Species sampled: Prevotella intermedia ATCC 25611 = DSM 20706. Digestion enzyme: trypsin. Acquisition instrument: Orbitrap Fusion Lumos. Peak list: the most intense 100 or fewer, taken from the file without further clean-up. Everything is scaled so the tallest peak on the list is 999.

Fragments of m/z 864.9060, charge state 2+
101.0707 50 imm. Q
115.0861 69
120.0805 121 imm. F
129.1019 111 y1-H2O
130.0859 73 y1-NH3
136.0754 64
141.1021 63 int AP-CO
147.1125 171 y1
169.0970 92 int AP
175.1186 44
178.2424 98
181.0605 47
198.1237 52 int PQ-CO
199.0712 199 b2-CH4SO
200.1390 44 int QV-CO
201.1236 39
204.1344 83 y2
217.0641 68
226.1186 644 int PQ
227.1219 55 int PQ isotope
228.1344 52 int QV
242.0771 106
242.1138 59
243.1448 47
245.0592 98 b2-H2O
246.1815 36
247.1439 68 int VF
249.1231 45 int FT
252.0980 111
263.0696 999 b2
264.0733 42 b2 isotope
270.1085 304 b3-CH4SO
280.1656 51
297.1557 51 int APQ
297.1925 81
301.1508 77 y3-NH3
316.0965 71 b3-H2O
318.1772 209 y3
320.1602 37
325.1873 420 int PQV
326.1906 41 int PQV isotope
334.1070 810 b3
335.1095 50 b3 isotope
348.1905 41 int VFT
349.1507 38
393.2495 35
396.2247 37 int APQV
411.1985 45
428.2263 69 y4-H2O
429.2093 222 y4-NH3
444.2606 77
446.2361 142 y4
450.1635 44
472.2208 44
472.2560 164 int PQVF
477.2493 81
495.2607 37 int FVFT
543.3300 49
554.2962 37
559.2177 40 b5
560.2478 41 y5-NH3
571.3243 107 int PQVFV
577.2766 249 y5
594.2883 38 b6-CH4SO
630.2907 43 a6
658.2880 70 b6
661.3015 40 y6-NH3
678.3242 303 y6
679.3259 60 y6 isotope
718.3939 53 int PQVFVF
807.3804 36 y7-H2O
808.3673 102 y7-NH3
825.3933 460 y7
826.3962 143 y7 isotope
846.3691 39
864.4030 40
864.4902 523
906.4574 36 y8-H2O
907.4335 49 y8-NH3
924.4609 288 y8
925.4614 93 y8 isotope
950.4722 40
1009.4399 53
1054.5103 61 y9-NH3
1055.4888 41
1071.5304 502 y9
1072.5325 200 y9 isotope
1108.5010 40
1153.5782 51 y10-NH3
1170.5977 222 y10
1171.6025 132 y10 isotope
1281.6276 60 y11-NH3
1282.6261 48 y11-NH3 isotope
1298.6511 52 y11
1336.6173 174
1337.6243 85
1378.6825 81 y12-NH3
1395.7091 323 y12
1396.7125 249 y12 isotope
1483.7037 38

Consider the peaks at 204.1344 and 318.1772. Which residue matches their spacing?
That is a gap of 114.0428, so it matches asparagine (N) (residue mass 114.0429).

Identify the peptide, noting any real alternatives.
M(ox)DAPQVFVFTMQNGK (prob. 0.99)

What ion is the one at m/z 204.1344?
m/z 204.1344 is due to y2, that is, the last 2 residues (GK), charge 1+.

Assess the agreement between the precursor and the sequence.
Error -2.1 ppm vs. calculated m/z 864.9078.

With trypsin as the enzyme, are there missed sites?
None.

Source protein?
Uncharacterized protein (CTM46_02490, A0A2D3LIQ0), residues 74 to 88; the same sequence is also encoded elsewhere (other genes: 1).